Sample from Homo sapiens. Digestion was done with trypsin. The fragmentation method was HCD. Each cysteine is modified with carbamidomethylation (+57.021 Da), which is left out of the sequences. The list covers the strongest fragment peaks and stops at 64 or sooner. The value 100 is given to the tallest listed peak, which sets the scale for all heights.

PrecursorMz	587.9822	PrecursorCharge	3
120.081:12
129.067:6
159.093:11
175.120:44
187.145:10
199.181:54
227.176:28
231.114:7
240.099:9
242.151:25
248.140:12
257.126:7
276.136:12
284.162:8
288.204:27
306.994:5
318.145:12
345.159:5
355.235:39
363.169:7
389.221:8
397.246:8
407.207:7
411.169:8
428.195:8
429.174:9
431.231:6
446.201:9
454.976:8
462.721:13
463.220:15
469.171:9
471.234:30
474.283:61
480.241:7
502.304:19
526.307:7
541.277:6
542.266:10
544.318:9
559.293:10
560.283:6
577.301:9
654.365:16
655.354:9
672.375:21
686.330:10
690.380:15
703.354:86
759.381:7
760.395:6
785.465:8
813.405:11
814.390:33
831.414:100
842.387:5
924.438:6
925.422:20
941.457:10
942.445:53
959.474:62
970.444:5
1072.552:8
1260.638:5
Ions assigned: 175.120 = y1 +R, 288.204 = y2 +L, 474.283 = y3 +W, 703.354 = y5 +ND, 831.414 = y6 +Q, 959.474 = y7 +Q, 480.241 = y7++, 1072.552 = y8 +I, 1260.638 = y10 +ST, 227.176 = b2 +LL, 355.235 = b3 +Q, 502.304 = b4 +F, 690.380 = b6 +ST, 686.330 = y5-NH3, 813.405 = y6-H2O, 814.390 = y6-NH3, 407.207 = y6-H2O++, 941.457 = y7-H2O, 942.445 = y7-NH3, 471.234 = y7-H2O++, 759.381 = y12-H2O++, 672.375 = b6-H2O, 785.465 = b7-H2O, 199.181 = a2, 242.151 = internal-LQ, 248.140 = internal-QF-CO, 257.126 = internal-QQ, 276.136 = internal-QF, 345.159 = internal-QFS-H2O, 363.169 = internal-QFS, 389.221 = internal-LQF, 120.081 = imm(F), 159.093 = imm(W)
Candidate peptides:
- LLQFSTIQQNDWLR | secure, 99%
Mods: none
Formula: C80H124N22O23
Precursor mass error: +2.2 ppm
Intensity explained: 76%
Cleavages seen: 10 of 13
Species: Homo sapiens
Neutral mass: 1760.925 Da